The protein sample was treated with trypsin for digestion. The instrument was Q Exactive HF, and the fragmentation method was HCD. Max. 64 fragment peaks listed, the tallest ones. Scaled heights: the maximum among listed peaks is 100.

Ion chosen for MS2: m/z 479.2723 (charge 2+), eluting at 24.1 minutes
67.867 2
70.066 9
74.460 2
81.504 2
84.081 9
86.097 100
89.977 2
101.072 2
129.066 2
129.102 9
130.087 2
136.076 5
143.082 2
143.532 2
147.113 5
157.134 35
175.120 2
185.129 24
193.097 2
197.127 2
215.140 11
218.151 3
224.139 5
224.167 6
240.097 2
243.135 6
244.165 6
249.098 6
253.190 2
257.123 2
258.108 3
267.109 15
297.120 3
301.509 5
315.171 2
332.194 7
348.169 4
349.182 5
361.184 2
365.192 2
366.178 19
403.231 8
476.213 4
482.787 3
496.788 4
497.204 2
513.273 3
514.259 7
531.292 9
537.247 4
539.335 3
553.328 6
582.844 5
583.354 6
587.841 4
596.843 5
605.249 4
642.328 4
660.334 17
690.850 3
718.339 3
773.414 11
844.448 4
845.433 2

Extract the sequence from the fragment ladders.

The neutral mass is 956.530 Da for the 2+ precursor at m/z 479.2723.

Stepping through the y ions from the C-terminus, beginning from water plus a proton (19.018):
y1 147.113: +128.095 = K
y2 218.151: +71.038 = A
y3 332.194: +114.043 = N
y4 403.231: +71.037 = A
y5 531.292: +128.061 = Q
y6 660.334: +129.042 = E
y7 773.414: +113.080 = L/I
y8 844.448: +71.034 = A
The last y ion falls 113.09 short of MH+, which corresponds to L/I

This spectrum was matched to LAIEQANAK, which has a computed mass of 956.529 Da. The ladders do not distinguish L from I.

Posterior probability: 99%
Marked peaks:
84.081,imm K-NH3
86.097,imm L/I
101.072,imm Q
129.102,y1-H2O
130.087,y1-NH3
147.113,y1
157.134,a2
185.129,b2
215.140,internal-IE-CO
218.151,y2
240.097,internal-EQ-H2O
243.135,internal-IE
257.123,internal-ANA
258.108,internal-EQ
315.171,y3-NH3
332.194,y3
403.231,y4
514.259,y5-NH3
531.292,y5
642.328,y6-H2O
660.334,y6
773.414,y7
844.448,y8